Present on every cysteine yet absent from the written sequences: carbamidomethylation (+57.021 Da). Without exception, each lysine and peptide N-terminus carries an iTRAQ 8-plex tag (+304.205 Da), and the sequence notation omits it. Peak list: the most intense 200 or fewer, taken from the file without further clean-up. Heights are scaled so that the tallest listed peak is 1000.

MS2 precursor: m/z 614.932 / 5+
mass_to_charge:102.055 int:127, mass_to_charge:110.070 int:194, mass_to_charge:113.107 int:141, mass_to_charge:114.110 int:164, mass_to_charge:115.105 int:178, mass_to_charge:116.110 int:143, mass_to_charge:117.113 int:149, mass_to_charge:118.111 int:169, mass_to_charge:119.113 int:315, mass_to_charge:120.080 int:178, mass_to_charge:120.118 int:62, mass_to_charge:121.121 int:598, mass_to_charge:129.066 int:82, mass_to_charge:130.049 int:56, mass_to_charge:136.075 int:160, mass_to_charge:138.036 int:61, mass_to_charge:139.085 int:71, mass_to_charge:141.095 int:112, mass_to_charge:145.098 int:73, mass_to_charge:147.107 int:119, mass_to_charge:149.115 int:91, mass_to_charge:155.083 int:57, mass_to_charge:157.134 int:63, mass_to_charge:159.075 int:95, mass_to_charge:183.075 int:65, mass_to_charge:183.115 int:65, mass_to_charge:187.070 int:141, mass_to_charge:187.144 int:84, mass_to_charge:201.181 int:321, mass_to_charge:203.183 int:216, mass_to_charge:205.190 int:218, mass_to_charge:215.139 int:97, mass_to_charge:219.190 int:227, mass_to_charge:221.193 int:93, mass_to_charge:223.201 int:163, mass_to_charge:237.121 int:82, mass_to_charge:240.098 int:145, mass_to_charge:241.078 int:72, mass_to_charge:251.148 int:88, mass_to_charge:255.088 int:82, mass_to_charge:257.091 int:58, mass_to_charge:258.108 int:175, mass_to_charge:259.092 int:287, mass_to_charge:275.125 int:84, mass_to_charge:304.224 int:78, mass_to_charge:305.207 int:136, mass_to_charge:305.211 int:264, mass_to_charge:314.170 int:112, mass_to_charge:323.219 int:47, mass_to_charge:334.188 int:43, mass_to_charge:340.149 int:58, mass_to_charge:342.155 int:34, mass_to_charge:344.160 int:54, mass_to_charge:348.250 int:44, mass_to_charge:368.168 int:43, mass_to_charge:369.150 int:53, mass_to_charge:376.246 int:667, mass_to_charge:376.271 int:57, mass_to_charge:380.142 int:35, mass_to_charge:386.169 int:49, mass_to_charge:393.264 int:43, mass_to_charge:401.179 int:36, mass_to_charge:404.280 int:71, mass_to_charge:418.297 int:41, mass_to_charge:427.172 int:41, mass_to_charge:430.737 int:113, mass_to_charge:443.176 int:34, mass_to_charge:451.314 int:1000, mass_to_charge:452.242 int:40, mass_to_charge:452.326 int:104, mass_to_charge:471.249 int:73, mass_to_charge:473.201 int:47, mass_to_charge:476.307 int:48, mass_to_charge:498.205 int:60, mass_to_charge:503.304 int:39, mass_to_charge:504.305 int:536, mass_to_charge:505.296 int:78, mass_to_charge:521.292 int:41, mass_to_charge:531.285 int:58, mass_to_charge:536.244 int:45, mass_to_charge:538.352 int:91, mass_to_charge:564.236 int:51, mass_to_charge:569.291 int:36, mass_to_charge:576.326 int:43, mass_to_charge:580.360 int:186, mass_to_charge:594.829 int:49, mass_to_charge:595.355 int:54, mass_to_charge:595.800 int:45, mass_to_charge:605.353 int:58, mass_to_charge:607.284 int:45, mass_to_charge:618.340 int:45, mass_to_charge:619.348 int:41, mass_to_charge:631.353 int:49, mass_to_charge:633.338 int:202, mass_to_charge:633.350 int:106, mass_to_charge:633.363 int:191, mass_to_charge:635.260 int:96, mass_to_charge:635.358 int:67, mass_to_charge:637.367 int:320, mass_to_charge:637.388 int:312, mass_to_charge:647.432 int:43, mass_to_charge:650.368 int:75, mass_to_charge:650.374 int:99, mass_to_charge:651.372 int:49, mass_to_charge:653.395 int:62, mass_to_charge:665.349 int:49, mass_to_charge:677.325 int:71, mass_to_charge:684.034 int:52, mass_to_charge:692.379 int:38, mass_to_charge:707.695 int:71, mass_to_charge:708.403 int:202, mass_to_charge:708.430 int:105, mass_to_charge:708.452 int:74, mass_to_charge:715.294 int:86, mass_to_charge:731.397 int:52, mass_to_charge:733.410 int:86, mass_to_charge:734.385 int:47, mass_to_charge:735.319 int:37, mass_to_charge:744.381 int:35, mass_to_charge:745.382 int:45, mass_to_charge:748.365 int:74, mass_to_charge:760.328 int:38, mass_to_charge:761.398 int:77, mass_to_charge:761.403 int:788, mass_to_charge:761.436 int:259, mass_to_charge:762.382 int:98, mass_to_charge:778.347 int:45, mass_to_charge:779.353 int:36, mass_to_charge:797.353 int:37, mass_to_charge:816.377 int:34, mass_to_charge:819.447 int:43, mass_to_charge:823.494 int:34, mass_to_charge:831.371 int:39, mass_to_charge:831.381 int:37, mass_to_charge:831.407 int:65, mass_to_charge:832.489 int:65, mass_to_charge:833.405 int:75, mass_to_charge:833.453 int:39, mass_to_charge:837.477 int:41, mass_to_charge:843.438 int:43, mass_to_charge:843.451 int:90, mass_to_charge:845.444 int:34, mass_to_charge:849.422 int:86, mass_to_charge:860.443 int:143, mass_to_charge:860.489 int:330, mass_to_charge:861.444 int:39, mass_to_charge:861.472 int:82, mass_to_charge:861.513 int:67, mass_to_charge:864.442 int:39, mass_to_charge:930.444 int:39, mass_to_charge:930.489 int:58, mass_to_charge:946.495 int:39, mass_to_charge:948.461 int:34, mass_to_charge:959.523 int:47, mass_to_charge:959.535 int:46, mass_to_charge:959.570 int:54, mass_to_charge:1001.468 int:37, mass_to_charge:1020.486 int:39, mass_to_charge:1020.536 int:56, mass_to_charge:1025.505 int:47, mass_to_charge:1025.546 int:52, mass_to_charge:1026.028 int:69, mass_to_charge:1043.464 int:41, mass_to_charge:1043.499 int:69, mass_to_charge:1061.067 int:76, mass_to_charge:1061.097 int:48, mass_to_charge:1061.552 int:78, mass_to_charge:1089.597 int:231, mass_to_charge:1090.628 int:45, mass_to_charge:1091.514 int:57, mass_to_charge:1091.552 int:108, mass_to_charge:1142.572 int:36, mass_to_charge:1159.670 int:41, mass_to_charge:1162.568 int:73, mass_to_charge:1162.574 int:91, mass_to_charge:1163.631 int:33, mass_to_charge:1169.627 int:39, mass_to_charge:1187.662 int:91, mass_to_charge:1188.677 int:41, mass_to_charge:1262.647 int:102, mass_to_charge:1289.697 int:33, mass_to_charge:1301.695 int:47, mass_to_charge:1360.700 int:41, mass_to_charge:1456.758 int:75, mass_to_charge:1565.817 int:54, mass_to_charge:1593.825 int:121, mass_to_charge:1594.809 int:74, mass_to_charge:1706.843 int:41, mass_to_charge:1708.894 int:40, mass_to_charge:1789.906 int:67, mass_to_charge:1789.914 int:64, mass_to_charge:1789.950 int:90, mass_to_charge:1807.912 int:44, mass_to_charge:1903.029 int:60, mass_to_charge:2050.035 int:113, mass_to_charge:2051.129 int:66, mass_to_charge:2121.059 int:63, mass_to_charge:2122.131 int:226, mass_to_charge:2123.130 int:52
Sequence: AQEQVVAGTMHHLTIEAIEAGEK
How sure: 99%
Alternatives: -
Modified residues: only the fixed ones | Matched intensity: 42% | Bonds covered: 15 of 22 | Precursor neutral mass: 3069.624 Da
Peak labels:
  102.055 imm E
  110.070 imm H
  113.107 reporter
  114.110 reporter
  115.105 reporter
  116.110 reporter
  117.113 reporter
  118.111 reporter
  119.113 reporter
  120.118 reporter
  121.121 reporter
  240.098 int. EAG-H2O
  258.108 int. EAG
  305.211 intact tag
  314.170 int. IEA
  348.250 a1
  376.246 b1
  386.169 int. QEQ
  427.172 int. GTMH
  451.314 y1
  476.307 a2
  504.305 b2
  580.360 y2
  605.353 a3
  633.350 b3
  637.388 y3
  684.034 b16+++
  707.695 b17+++
  708.430 y4
  733.410 a4
  744.381 b4-NH3
  761.403 b4
  819.447 y5-H2O
  843.451 b5-NH3
  845.444 b13-NH3++
  860.489 b5
  959.535 b6
  1025.546 b16++
  1061.067 b17++
  1301.695 b10-H2O
  1456.758 b11
  1565.817 a12
  1593.825 b12
  1789.950 b14-H2O
  1807.912 b14
  1903.029 b15-H2O
  2050.035 b16

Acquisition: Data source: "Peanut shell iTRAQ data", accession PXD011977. organism=Arachis hypogaea. Recorded for this sample: run type: fraction series; material: shell; extract: high-pH reversed-phase peptide fraction; itraq channels: mixed treatment conditions. The digest was prepared with trypsin. Tandem mass spectra were obtained on TripleTOF 5600.